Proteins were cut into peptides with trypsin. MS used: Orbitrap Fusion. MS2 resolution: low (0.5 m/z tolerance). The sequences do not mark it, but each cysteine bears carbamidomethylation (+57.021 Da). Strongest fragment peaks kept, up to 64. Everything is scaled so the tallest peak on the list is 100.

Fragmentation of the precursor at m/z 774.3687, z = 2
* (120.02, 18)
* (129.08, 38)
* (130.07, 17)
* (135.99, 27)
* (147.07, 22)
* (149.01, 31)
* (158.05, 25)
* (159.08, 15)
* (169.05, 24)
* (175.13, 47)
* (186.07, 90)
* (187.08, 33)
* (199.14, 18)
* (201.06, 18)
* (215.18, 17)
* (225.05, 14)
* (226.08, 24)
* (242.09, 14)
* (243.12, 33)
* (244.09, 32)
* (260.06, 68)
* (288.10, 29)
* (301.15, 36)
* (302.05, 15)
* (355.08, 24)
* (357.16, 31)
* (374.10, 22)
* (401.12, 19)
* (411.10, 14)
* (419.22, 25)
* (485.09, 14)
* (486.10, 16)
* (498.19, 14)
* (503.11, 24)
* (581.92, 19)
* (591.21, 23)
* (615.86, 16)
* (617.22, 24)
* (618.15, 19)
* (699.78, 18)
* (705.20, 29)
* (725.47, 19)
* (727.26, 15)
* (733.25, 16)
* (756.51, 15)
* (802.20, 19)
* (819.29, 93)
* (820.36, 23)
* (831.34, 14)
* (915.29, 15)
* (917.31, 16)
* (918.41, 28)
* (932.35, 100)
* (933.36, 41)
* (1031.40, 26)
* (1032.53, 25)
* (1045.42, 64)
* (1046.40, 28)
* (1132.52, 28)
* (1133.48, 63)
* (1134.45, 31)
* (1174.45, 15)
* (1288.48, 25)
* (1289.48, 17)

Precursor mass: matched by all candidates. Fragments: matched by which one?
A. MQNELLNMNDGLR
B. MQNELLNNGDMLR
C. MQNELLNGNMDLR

The answer is B.

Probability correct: 99%
Peak annotations: y1-NH3+ at 158.05; y1+ at 175.13; b2-H2O+ at 242.09; b2+ at 260.06; y2+ at 288.10; b3+ at 374.10; y3-H2O+ at 401.12; y3+ at 419.22; b4-H2O+ at 485.09; b4-NH3+ at 486.10; b4+ at 503.11; y5+ at 591.21; y6+ at 705.20; y7+ at 819.29; y7+ 13C at 820.36; y8+ at 932.35; y8+ 13C at 933.36; y9+ at 1045.42; y9+ 13C at 1046.40; y10+ at 1174.45; y11+ at 1288.48; y11+ 13C at 1289.48